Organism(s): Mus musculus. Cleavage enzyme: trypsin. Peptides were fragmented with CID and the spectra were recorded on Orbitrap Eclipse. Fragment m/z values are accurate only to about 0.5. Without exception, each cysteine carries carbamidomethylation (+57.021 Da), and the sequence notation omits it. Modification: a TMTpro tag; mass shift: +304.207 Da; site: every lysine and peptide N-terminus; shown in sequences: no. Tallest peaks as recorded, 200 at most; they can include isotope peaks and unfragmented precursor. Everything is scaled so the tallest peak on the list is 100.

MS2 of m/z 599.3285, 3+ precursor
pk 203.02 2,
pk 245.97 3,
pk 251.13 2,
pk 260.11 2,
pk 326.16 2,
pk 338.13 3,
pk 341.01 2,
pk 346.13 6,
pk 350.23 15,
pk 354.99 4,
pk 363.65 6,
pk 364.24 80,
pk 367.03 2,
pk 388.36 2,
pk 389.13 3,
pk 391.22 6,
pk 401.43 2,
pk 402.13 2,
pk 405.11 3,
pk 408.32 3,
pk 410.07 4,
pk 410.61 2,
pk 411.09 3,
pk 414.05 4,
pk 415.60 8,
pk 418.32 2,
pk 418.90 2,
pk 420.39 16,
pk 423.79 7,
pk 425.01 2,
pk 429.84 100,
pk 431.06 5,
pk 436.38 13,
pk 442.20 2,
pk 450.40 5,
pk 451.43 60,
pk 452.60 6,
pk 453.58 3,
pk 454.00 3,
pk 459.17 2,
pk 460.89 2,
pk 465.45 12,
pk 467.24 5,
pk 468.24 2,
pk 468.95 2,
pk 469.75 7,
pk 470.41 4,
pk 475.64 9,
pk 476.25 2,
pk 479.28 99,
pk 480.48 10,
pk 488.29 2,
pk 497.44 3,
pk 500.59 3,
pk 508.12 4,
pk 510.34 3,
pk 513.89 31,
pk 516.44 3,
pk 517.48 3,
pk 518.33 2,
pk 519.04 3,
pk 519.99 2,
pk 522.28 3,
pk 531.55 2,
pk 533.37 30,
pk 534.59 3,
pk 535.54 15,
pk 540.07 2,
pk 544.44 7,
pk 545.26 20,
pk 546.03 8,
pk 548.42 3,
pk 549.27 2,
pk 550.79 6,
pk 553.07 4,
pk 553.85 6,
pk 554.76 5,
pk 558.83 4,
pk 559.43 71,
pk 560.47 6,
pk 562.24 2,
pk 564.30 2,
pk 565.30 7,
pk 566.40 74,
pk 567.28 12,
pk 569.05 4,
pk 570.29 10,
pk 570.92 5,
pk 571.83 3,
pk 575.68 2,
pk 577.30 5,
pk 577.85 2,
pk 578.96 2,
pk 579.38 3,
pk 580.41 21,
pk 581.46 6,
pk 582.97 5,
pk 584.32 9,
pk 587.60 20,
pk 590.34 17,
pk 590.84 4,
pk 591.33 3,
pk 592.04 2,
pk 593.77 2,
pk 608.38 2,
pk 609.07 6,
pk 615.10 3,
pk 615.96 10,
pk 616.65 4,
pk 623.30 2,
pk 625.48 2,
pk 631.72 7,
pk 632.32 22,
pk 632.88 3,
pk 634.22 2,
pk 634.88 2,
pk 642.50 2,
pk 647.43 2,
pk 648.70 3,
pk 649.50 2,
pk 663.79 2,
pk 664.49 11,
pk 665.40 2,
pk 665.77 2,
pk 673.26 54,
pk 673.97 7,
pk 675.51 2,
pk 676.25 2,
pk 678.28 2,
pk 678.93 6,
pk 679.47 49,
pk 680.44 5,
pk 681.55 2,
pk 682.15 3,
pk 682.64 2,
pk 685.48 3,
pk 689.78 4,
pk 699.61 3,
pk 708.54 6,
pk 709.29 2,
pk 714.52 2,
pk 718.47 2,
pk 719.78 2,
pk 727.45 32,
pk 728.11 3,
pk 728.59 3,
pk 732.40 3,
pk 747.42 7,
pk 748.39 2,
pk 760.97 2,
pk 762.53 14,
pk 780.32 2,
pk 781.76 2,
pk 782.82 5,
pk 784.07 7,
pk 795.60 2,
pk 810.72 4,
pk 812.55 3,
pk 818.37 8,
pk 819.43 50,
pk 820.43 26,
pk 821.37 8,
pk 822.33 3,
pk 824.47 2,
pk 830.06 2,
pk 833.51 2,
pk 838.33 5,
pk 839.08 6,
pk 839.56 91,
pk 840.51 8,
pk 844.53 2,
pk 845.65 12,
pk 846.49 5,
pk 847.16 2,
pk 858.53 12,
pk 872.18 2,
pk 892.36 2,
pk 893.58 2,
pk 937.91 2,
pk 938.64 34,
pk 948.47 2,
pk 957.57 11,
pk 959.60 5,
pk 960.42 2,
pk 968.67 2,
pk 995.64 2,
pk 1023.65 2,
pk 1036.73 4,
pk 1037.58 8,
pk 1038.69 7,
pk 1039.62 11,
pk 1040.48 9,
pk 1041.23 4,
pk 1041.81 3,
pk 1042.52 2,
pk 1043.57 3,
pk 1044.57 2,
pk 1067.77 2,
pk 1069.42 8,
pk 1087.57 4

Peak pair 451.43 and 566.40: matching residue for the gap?
Delta = 114.97; match: aspartate (D) (residue mass 115.03).

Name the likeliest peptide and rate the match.
IDGHMVCLDK
How sure: secure

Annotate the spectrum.
429.84 b5²⁺ | 479.28 b6²⁺ | 839.56 y4 | 364.24 b4²⁺ | 566.40 y2 | 559.43 b7²⁺ | 451.43 y1 | 673.26 b9²⁺ | 679.47 y3 | 938.64 y5 | 727.45 b4 | 533.37 b2 | 632.32 y8²⁺ | 590.34 b3 | 420.39 y4²⁺ | 535.54 y6²⁺ | 567.28 y2 isotope | 858.53 b5 | 664.49 b9-H2O²⁺ | 957.57 b6 | 615.96 b8²⁺ | 452.60 y1 isotope | 680.44 y3 isotope | 418.32 b1

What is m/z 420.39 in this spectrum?
m/z 420.39 is identified as y4²⁺, representing the last 4 residues (CLDK), charge 2+.

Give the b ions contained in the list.
b1, b2, b3, b4, b5, b6, b7, b8 and b9.

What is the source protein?
Phospholipid hydroperoxide glutathione peroxidase GPX4 (Gpx4, O70325), residues 49 to 58.

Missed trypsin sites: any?
Count: 0.